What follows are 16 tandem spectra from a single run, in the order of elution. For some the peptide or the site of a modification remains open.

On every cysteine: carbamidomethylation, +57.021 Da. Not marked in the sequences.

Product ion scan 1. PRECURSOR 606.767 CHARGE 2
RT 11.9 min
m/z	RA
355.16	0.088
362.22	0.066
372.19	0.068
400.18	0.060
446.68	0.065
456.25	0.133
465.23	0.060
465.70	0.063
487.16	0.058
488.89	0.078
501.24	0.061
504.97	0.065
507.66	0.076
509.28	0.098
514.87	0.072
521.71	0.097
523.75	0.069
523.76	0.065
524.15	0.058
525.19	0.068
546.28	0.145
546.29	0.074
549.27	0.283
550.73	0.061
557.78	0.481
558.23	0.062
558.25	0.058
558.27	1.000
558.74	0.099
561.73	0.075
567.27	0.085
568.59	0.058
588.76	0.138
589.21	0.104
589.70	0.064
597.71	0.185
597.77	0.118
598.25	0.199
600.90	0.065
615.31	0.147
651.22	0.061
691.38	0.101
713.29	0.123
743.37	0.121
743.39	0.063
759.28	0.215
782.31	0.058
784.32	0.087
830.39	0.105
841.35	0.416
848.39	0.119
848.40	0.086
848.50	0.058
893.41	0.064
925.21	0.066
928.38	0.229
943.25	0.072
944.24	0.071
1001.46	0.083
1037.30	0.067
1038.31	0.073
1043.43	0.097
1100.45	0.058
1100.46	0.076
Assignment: LGNSGAS[+79.9663]PSSAGK (confidence 95%)
Mods: phosphorylation on S7 | Elemental formula: C45H78N15O22P | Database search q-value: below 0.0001 | From protein: MAX gene-associated protein (MGA, Q8IWI9) | Precursor neutral mass: 1211.519 Da | Order not shown by the fragments: L1-G2, P8-K13
Ion assignments:
b4-NH3+	355.16
b4+	372.19
internal PSSAG	400.18
y12-H3PO4++	501.24
y11++	521.71
y6+	546.28
parent-H3PO4++	557.78
parent-H2O++	597.77
parent-NH3++	598.25
y7-H3PO4+	615.31
y7+	713.29
y9-H3PO4+	743.37
y8+	784.32
y10-H3PO4+	830.39
y9+	841.35
y10+	928.38
y12-H3PO4+	1001.46

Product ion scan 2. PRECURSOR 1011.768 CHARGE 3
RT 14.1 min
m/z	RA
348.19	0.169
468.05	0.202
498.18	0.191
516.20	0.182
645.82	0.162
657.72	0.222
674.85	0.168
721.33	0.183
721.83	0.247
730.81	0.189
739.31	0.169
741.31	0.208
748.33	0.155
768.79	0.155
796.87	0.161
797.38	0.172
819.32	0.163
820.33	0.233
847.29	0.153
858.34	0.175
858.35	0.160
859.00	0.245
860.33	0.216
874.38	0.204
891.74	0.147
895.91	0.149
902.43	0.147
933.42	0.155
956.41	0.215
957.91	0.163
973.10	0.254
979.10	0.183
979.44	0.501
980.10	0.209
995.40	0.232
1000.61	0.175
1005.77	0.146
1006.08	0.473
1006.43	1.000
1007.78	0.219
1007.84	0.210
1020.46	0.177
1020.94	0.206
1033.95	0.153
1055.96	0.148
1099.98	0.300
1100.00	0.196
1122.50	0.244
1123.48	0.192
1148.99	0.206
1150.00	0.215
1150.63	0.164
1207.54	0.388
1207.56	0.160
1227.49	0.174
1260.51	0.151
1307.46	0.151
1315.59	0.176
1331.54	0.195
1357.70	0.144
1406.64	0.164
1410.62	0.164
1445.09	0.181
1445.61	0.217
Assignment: ESSTESSQSAKPVSGQDTSGNTEGS[+79.9663]PAAEK (confidence 55%)
Precursor neutral mass: 3032.282 Da
Ion assignments:
b5-H2O+	516.20
y7+	739.31
b8-NH3+	819.32
y17++	858.34
y19++	956.41
parent-H3PO4+++	979.10
parent-H3PO4+++ iso1	979.44
parent-H2O+++	1005.77
parent-NH3+++	1006.08
y20++	1020.46
y21++	1055.96
b11+	1122.50
y12+	1227.49

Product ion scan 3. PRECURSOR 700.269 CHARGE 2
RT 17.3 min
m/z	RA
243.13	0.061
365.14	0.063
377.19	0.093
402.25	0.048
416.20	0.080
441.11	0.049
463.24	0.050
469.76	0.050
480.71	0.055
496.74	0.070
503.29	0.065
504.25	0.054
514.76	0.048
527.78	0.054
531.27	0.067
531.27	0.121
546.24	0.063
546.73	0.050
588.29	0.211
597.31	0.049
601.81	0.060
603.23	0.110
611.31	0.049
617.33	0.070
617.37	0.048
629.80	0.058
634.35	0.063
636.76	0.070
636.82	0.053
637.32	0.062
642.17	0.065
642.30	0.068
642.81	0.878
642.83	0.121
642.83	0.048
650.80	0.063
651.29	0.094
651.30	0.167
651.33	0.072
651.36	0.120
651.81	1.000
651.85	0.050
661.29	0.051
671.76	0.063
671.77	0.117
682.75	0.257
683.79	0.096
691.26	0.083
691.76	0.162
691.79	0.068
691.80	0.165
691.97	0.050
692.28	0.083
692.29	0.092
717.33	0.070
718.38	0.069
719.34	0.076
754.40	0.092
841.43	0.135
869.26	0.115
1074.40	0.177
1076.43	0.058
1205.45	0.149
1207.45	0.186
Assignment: GHMNY[+79.9663]EGPGMAR (confidence 99%)
Mods: phosphorylation on Y5 | Elemental formula: C54H83N18O20PS2 | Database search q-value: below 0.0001 | From protein: Serine/threonine-protein kinase WNK1 (WNK1, Q9H4A3) | Precursor neutral mass: 1398.523 Da | Order not shown by the fragments: N4-Y5, P8-G9, M10-R12
Ion assignments:
y3+	377.19
y5+	531.27
y6+	588.29
y10++	603.23
parent-H3PO4++	651.29
y11++	671.76
parent-H2O++	691.26
y7+	717.33
b7+	869.26
y9+	1074.40
y10+	1205.45

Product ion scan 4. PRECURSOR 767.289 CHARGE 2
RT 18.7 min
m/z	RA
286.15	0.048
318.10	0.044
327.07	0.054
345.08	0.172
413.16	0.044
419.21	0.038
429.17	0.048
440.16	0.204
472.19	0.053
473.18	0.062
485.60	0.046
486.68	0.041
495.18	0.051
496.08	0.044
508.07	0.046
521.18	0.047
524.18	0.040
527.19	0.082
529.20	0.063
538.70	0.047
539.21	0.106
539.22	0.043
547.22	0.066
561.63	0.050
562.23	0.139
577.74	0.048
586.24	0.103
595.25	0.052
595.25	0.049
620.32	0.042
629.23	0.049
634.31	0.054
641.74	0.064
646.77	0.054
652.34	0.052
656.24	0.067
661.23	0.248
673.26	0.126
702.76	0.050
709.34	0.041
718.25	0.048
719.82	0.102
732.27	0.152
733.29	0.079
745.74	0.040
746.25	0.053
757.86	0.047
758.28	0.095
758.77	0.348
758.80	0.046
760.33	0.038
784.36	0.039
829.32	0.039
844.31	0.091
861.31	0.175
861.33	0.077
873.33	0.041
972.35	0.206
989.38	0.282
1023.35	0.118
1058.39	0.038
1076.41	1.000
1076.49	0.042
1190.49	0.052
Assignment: Y[+79.9663]TISQEAY[+79.9663]DQR (confidence 99%)
Mods: phosphorylation on Y1 and phosphorylation on Y8 | Elemental formula: C59H90N16O28P2 | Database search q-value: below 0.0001 | From protein: Tubulin-folding cofactor B (TBCB, Q99426) | Precursor neutral mass: 1532.563 Da | Order not shown by the fragments: Y1-T2, Y8-R11
Ion assignments:
y2-NH3+	286.15
b2-H2O+	327.07
b2+	345.08
b3-H2O+	440.16
y7-NH3++	486.68
y7++	495.18
b4-H2O+	527.19
y8++	538.70
y9-H2O++	586.24
y9++	595.25
b5-NH3+	656.24
y4+	661.23
b5+	673.26
y5+	732.27
parent-H2O++	758.28
parent-NH3++	758.77
y6+	861.31
b7+	873.33
y7-NH3+	972.35
y7+	989.38
y8-H2O+	1058.39
y8+	1076.41

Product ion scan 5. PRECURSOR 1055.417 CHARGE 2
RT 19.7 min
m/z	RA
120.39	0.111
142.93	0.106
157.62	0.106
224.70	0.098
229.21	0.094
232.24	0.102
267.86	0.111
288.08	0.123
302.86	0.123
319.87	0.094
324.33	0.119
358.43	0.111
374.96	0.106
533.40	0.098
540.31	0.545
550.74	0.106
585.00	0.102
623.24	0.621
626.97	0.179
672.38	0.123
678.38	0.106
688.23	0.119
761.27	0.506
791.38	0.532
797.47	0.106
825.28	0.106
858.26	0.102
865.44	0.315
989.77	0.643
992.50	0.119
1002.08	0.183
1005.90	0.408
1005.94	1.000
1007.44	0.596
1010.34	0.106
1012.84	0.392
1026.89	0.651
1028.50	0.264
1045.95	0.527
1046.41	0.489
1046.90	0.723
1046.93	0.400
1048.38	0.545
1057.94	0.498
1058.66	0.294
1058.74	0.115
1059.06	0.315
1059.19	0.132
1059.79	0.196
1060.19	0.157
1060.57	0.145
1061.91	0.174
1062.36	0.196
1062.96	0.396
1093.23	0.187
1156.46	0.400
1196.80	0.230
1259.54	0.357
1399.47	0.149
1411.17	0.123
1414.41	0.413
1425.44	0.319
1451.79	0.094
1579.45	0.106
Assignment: [-17.0265]-QGSEHTY[+79.9663]ESCGDGVPAPQK (confidence 55%)
Precursor neutral mass: 2108.819 Da
Ion assignments:
y5+	540.31
b6+	623.24
b15-H2O++	825.28
y10+	1028.50
parent-H2O++	1046.41
parent-NH3++	1046.90
b12+	1414.41

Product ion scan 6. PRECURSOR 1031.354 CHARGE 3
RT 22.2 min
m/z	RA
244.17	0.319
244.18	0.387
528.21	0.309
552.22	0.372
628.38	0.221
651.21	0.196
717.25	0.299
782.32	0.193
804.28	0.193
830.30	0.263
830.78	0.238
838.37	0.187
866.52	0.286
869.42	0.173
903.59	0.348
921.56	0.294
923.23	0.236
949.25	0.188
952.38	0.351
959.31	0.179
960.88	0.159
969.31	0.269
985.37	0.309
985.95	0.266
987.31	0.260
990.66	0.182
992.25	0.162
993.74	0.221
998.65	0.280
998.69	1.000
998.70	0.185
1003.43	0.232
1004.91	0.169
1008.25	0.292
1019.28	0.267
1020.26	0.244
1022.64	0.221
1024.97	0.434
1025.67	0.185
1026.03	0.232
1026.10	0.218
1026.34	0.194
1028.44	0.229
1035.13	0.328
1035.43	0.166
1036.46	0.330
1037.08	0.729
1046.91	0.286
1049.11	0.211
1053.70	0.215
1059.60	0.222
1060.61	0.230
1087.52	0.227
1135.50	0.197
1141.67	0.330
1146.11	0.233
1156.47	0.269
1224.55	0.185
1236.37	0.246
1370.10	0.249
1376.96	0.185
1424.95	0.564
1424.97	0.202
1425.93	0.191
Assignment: HNQGDS[+79.9663]DDDVEETHPMDGNDSDY[+79.9663]DPK (confidence 50%); else HNQGDSDDDVEET[+79.9663]HPMDGNDSDY[+79.9663]DPK (confidence 10%)
Precursor neutral mass: 3091.040 Da
Ion assignments for the leading candidate:
y2+	244.17
b5+	552.22
y5+	717.25
y6+	804.28
parent-H3PO4+++	998.69
parent-NH3+++	1025.67
b24++	1424.95

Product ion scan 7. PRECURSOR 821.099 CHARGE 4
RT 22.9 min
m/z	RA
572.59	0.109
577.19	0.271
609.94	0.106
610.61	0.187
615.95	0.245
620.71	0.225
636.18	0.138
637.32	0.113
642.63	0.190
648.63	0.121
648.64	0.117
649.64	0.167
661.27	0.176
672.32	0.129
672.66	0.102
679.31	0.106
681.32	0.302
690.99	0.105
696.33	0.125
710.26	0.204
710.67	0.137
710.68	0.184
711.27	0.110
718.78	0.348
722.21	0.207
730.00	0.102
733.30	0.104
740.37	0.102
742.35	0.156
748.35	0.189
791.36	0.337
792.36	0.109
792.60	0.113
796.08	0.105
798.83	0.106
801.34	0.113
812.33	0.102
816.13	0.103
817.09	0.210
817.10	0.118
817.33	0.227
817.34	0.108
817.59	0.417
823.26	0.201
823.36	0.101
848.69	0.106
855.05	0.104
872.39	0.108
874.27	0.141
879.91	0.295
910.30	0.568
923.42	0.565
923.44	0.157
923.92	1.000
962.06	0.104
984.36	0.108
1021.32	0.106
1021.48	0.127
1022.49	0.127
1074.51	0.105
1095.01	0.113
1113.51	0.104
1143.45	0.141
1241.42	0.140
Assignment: SPSPSSPAAVNHHSSSDISPVSNESTSS[+79.9663]S[+79.9663]PGK (confidence 45%); else SPSPSSPAAVNHHSSSDISPVSNESTS[+79.9663]SS[+79.9663]PGK (confidence 35%); else SPSPSSPAAVNHHSSSDISPVSNESTS[+79.9663]S[+79.9663]SPGK (confidence 5%)
From protein: Peroxisomal membrane protein PEX14 (PEX14, O75381) | Precursor neutral mass: 3280.367 Da
Ion assignments for the leading candidate:
y10++	577.19
b19+++	615.95
y11++	620.71
b21+++	681.32
y13-NH3++	710.26
y13++	718.78
y6+	722.21
b23+++	748.35
b24+++	791.36
y8-H3PO4+	812.33
y7+	823.26
b17++	823.36
b18++	879.91
y8+	910.30
b19++	923.42
b19++ iso1	923.92
y9-H2O+	1021.32
b21++	1021.48
b23-NH3++	1113.51

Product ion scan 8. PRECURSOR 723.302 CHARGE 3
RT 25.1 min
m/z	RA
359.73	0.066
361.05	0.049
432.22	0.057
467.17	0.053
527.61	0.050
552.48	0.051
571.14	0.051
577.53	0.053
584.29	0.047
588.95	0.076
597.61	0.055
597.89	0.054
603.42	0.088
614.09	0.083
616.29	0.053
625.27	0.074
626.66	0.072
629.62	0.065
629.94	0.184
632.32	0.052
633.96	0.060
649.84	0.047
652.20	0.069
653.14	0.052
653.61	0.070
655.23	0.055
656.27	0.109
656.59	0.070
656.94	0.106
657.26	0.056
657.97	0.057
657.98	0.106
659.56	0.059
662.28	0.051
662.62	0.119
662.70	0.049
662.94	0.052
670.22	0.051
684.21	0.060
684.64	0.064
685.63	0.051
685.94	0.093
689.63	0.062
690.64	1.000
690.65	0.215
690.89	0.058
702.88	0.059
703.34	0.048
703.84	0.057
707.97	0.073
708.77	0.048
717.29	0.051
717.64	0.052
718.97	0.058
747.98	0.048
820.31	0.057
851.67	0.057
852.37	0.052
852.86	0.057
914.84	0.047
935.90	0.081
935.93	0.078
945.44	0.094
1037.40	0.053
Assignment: LS[+79.9663]PSTSGPHSHDY[+79.9663]LPQER (confidence 30%); else LSPS[+79.9663]TSGPHSHDY[+79.9663]LPQER (confidence 10%); else LSPSTSGPHS[+79.9663]HDY[+79.9663]LPQER (confidence 5%)
Precursor neutral mass: 2166.884 Da
Ion assignments for the leading candidate:
y3+	432.22
y16+++	629.94
parent-H3PO4+++	690.64
parent-H2O+++	717.29
parent-NH3+++	717.64
b14++	820.31
y14++	852.37
y16-NH3++	935.90

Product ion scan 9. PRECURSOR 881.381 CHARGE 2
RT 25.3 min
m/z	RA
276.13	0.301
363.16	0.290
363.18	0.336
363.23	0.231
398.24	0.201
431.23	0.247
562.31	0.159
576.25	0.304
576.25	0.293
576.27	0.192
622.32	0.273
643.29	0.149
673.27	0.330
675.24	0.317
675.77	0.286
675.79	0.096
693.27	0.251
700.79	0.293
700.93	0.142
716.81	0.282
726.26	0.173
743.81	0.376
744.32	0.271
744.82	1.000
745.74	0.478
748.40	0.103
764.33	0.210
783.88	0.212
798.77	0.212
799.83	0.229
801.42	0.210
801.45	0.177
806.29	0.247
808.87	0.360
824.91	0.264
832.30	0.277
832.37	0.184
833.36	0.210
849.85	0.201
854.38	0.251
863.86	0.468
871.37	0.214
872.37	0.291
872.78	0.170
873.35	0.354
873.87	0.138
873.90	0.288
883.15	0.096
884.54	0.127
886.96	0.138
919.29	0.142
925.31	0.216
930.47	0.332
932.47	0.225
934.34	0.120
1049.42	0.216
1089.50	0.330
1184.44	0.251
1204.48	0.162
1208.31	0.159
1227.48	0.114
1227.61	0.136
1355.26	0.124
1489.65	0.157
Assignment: FQSPY[+79.9663]EEQLEQQR (confidence 85%)
Mods: phosphorylation on Y5 | Elemental formula: C73H109N20O29P | From protein: Golgi integral membrane protein 4 (GOLIM4, O00461) | Precursor neutral mass: 1760.747 Da | Order not shown by the fragments: F1-Q2, P4-E6, Q8-E10, Q11-R13
Ion assignments:
b2+	276.13
b3+	363.16
y3+	431.23
y11++	743.81
y6+	801.42
b6+	832.30
parent-H2O++	872.37
y7+	930.47

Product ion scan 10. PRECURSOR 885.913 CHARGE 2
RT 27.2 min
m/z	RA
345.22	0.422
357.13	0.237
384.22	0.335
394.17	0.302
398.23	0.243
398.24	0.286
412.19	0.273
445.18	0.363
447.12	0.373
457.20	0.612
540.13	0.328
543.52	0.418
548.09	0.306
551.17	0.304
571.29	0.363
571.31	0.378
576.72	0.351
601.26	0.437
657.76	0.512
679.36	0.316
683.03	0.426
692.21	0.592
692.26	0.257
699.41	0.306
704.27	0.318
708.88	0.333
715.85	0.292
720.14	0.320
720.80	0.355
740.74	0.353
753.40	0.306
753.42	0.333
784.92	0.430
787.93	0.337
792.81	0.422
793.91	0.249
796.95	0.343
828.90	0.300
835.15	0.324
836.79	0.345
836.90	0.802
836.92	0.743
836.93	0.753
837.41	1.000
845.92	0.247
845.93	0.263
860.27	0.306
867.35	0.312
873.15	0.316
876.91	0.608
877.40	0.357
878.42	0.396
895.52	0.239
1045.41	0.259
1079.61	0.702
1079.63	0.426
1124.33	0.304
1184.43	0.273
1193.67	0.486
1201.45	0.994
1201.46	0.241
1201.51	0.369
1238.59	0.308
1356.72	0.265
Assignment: NY[+79.9663]GYNPSPVKPEGLR (confidence 85%); else NYGY[+79.9663]NPSPVKPEGLR (confidence 10%)
Mods: phosphorylation on Y2 | Elemental formula: C76H116N21O26P | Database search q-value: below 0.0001 | From protein: Histone-lysine N-methyltransferase SETDB1 (SETDB1, Q15047) | Precursor neutral mass: 1769.811 Da | Order not shown by the fragments: Y2-G3, P6-V9, P11-E12, G13-R15
Ion assignments for the leading candidate:
y3+	345.22
y5+	571.31
b5+	692.21
y6+	699.41
y14++	828.90
parent-H3PO4++	836.93
parent-H2O++	876.91
parent-NH3++	877.40
y10+	1079.61
y11+	1193.67
y12+	1356.72

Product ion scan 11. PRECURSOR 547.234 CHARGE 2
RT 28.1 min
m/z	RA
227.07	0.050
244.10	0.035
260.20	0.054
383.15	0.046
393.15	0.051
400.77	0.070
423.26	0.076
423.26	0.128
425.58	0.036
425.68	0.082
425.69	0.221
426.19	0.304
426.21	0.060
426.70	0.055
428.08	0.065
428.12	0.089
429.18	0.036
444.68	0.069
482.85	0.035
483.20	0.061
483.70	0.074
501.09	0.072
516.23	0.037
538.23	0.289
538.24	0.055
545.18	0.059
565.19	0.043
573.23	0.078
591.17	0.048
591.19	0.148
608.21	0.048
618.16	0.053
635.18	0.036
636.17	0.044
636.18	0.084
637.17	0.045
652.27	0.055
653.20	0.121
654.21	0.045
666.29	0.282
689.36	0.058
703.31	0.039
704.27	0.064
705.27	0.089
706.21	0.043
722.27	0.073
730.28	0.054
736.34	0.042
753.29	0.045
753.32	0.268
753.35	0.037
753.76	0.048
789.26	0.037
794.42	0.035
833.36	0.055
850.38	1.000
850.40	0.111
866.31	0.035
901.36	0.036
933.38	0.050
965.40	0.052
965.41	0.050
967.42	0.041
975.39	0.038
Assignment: QDPSY[+79.9663]YLK (confidence 95%); else QDPSYY[+79.9663]LK (confidence 5%)
Mods: phosphorylation on Y5 | Elemental formula: C47H69N10O18P | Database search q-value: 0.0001 | From protein: RING-type E3 ubiquitin-protein ligase PPIL2 (PPIL2, Q13356) | Precursor neutral mass: 1092.453 Da | Order not shown by the fragments: L7-K8
Ion assignments for the leading candidate:
b2-NH3+	227.07
y2+	260.20
y3+	423.26
y6++	425.69
internal PSY[+79.9663]	428.12
y7++	483.20
parent-H2O++	538.23
internal PSY[+79.9663]Y	591.19
b5-H2O+	653.20
y4+	666.29
internal PSY[+79.9663]YL	704.27
y5+	753.32
y6-NH3+	833.36
y6+	850.38
y7+	965.40

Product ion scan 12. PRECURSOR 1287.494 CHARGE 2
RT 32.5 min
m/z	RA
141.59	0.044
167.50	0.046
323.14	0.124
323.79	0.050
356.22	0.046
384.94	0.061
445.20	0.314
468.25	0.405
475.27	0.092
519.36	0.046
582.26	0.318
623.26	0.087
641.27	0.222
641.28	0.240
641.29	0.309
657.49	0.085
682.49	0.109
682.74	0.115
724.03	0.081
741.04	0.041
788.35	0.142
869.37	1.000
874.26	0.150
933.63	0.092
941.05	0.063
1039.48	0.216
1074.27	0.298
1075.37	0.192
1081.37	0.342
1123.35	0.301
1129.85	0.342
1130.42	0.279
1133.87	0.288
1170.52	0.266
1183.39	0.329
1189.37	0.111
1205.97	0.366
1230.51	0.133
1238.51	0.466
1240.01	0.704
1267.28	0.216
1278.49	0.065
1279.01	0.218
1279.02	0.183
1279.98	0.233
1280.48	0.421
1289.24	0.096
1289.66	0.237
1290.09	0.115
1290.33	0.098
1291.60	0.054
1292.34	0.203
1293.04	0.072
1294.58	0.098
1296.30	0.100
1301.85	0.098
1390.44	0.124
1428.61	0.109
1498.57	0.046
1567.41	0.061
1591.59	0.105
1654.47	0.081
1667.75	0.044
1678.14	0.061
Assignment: QASASY[+79.9663]DSEEEEEGLPMSYDEK (confidence 55%)
Precursor neutral mass: 2572.973 Da
Ion assignments:
b5+	445.20
y5-H2O+	623.26
y5+	641.27
y7+	869.37
y9+	1039.48
parent-H3PO4++	1238.51
parent-H2O++	1278.49

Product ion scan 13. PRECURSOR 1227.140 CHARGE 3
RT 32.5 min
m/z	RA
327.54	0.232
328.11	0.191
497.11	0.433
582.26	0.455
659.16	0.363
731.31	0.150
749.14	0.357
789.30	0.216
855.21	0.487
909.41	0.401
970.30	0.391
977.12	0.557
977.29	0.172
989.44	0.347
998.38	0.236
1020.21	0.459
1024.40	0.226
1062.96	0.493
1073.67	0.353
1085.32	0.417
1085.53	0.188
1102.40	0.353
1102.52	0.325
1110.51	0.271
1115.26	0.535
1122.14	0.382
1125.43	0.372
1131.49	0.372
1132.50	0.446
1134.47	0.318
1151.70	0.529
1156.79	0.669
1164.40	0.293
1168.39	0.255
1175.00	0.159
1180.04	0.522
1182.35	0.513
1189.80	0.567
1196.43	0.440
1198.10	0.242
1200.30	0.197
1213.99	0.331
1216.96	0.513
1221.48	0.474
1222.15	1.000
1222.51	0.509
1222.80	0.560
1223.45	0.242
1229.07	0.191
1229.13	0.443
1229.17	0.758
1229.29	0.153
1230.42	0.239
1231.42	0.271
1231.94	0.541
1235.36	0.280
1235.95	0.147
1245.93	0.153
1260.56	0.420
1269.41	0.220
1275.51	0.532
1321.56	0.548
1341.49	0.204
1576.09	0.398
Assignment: unidentified
Precursor neutral mass: 3678.398 Da

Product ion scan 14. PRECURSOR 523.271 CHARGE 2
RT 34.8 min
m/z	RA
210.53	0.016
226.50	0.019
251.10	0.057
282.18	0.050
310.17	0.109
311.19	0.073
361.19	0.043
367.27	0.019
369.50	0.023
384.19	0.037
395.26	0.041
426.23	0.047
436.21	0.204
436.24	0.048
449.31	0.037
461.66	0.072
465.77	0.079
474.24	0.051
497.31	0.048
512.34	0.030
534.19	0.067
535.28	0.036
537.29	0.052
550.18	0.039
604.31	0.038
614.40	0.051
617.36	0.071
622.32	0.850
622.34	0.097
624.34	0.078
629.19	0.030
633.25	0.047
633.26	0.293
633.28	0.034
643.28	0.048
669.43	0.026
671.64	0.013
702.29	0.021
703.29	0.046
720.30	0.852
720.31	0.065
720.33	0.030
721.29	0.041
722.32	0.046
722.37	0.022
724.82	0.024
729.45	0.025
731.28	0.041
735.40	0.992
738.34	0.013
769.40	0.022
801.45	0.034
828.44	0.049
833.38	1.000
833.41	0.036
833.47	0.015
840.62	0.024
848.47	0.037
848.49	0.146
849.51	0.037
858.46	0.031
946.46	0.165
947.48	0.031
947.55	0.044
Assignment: VLISVGS[+79.9663]YK (confidence 99%)
Mods: phosphorylation on S7 | Elemental formula: C45H77N10O16P | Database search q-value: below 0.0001 | From protein: Guanine nucleotide exchange protein SMCR8 (SMCR8, Q8TEV9) | Precursor neutral mass: 1044.527 Da | Order not shown by the fragments: G6-S7, Y8-K9
Ion assignments:
y2+	310.17
b4-H2O+	395.26
y4-H3PO4+	436.21
b5+	512.34
y4+	534.19
y5-H3PO4+	535.28
y6-H3PO4+	622.32
y5+	633.26
y6+	720.30
y7-H3PO4+	735.40
b8-H3PO4+	801.45
y7+	833.38
y8-H3PO4+	848.49
y8+	946.46

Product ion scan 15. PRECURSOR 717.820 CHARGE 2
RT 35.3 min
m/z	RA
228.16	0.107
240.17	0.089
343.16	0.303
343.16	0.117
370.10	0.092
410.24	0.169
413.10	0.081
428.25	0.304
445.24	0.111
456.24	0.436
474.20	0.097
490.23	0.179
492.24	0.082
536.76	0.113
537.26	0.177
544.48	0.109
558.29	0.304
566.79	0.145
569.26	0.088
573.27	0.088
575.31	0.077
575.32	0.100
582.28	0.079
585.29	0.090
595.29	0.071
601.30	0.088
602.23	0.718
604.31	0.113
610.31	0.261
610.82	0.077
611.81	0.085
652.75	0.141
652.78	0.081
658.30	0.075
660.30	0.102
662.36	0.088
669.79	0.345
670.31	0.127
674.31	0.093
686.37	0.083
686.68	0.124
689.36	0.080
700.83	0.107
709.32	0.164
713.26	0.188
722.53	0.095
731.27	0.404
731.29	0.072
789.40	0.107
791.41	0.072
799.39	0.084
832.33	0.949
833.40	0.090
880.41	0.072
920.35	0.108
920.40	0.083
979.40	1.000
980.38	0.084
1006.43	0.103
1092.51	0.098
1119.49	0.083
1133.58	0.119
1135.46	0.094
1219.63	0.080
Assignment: IDNIFTEPY[+79.9663]SR (confidence 99%)
Mods: phosphorylation on Y9 | Elemental formula: C61H92N15O23P | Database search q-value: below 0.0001 | From protein: Zinc finger MYM-type protein 4 (ZMYM4, Q5VZL5) | Precursor neutral mass: 1433.625 Da | Order not shown by the fragments: I1-N3, P8-R11
Ion assignments:
b3+	343.16
a4+	428.25
b4+	456.24
internal DNIF	490.23
y4+	602.23
y10-NH3++	652.75
parent-NH3++	709.32
y5-H2O+	713.26
y5+	731.27
y6+	832.33
b7+	833.40
y7+	979.40

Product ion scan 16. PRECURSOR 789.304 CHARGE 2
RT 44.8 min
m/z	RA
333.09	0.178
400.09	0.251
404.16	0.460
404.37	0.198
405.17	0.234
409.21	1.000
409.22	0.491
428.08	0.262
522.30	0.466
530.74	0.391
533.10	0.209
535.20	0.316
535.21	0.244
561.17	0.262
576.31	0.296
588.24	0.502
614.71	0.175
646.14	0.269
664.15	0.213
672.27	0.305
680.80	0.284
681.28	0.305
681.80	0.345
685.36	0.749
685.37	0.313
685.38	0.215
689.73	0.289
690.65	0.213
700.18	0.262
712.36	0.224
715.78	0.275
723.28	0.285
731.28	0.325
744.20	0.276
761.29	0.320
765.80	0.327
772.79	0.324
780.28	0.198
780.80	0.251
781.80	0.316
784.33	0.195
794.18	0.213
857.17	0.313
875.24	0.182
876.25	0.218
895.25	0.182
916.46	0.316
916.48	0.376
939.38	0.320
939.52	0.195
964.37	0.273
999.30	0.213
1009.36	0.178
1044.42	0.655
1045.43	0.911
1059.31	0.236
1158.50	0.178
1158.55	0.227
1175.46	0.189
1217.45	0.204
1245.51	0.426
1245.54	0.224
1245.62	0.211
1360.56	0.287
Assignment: GCDSY[+79.9663]MVYLFDK (confidence 95%)
Mods: phosphorylation on Y5 | Elemental formula: C67H97N14O24PS2 | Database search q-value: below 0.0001 | From protein: Inhibitor of nuclear factor kappa-B kinase subunit alpha (CHUK, O15111) | Precursor neutral mass: 1576.593 Da | Order not shown by the fragments: G1-C2, Y5-M6, F10-K12
Ion assignments:
b3+	333.09
y3+	409.21
y4+	522.30
y10-NH3++	672.27
y5+	685.36
parent-NH3++	780.80
b6+	794.18
b7-H2O+	875.24
y8+	1158.50
y9+	1245.54
y10+	1360.56

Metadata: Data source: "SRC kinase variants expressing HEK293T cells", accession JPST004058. The sample was sourced from Homo sapiens. Experimental condition: strain: HEK293T; material: cell lysate; extract: TiO2 phosphopeptide enrichment. The sample was digested using trypsin.